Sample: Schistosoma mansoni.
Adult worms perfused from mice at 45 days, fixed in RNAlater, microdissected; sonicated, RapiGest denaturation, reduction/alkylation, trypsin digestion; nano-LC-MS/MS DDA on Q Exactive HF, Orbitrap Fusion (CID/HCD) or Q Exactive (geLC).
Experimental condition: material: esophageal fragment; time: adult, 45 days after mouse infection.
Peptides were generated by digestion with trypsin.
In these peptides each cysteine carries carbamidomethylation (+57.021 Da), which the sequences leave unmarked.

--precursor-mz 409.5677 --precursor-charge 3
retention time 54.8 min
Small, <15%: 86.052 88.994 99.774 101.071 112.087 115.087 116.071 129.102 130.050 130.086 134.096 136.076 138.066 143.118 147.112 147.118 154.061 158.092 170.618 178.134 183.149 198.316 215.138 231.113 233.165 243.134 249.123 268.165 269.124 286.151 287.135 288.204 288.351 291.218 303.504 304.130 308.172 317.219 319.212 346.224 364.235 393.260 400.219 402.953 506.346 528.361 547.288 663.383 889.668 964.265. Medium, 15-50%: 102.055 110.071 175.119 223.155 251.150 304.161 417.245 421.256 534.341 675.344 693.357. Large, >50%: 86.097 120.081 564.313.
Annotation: 175.12 = y1+ +R, 304.16 = y2+ +E, 417.25 = y3+ +I, 564.31 = y4+ +F, 693.36 = y5+ +E, 251.15 = b2+ +HI, 364.24 = b3+ +I, 421.26 = b4+ +G, 534.34 = b5+ +I, 663.38 = b6+ +E, 158.09 = y1-NH3+, 286.15 = y2-H2O+, 287.14 = y2-NH3+, 400.22 = y3-NH3+, 547.29 = y4-NH3+, 675.34 = y5-H2O+, 346.22 = b3-H2O+, 223.16 = a2+, 393.26 = a4+, 506.35 = a5+, 215.14 = int IE-CO, 243.13 = int IE, 86.10 = imm L/I, 102.06 = imm E, 110.07 = imm H, 112.09 = imm R-NH3, 120.08 = imm F
Hits: {"HIIGIEFIER": "99%"}
Modifications: none | Matched intensity: 85% | Bonds covered: 8 of 9 | From protein: Glycogen debranching enzyme (A0A3Q0KC14) | Location: 1321-1330 | Order not fixed by the main ion series: H1-I2